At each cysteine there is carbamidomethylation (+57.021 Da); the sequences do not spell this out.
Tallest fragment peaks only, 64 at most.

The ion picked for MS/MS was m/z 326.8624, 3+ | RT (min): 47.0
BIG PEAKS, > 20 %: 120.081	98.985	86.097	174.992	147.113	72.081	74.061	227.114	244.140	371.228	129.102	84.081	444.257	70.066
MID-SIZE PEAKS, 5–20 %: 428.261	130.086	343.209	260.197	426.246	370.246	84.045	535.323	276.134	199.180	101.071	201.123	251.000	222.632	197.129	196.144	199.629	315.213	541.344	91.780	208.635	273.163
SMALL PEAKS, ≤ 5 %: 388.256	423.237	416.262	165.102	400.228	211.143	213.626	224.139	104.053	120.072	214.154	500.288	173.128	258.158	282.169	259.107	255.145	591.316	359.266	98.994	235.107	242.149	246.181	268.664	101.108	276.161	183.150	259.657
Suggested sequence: SRVTFQLK
ID confidence: high
Next best: none
Elemental formula: C44H75N13O12; Order not shown by the fragments: S1-R2
Annotated peaks: immonium F (120.081) | immonium L/I (86.097) | y1 (147.113) | immonium V (72.081) | y1²⁺ (74.061) | b2-NH3 (227.114) | b2 (244.140) | y3-NH3 (371.228) | y1-H2O (129.102) | immonium K-NH3 (84.081) | b4 (444.257) | y1-NH3 (130.086) | b3 (343.209) | y2 (260.197) | b4-H2O (426.246) | y3-H2O (370.246) | immonium Q-NH3 (84.045) | y4 (535.323) | int FQ (276.134) | immonium Q (101.071) | int VT (201.123) | b4²⁺ (222.632) | a3 (315.213) | y3 (388.256) | a4 (416.262) | b4-H2O²⁺ (213.626) | int QL-CO (214.154) | int VT-CO (173.128) | int QL (242.149) | immonium K (101.108)

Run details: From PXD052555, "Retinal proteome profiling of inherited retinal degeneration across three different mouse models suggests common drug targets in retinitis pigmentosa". This one is from Mus musculus. Sample conditions: material: retina; genotype: Pde6b rd10 homozygous; health: retinitis pigmentosa model; time: postnatal day 38; setting: dark rearing to postnatal day 28, then cyclic light rearing for 9 days; sex: female. Proteins were subjected to digestion with trypsin. These are HCD spectra acquired on Q Exactive.